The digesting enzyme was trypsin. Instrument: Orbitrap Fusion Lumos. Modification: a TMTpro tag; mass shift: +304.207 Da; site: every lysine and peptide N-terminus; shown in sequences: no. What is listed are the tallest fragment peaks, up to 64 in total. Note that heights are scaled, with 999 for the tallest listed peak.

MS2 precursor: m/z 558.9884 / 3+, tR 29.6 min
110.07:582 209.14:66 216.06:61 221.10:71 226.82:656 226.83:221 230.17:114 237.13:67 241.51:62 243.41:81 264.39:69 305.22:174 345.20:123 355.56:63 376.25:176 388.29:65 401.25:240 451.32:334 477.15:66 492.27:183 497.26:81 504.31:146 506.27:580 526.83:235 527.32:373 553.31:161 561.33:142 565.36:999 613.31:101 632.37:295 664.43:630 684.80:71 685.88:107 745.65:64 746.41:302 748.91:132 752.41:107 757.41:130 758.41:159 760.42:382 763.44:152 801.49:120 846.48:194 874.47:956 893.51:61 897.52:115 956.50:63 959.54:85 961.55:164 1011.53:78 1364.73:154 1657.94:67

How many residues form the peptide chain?
11 amino acid residues.

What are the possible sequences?
AQGAGGQHVNK
Estimated probability: 0.99

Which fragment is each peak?
451.32 (y1); 565.36 (y2); 664.43 (y3); 801.49 (y4); 401.25 (y4++); 376.25 (b1); 504.31 (b2); 561.33 (b3); 632.37 (b4); 746.41 (b6); 874.47 (b7); 1011.53 (b8); 506.27 (b8++); 497.26 (b8-H2O++); 846.48 (a7); 553.31 (precursor-NH3+++); 209.14 (int(HV-CO)); 237.13 (int(HV)); 110.07 (imm. H); 305.22 (whole tag)

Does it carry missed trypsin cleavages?
Zero.

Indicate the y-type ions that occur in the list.
y1, y2, y3 and y4.

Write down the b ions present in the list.
b1, b2, b3, b4, b6, b7 and b8.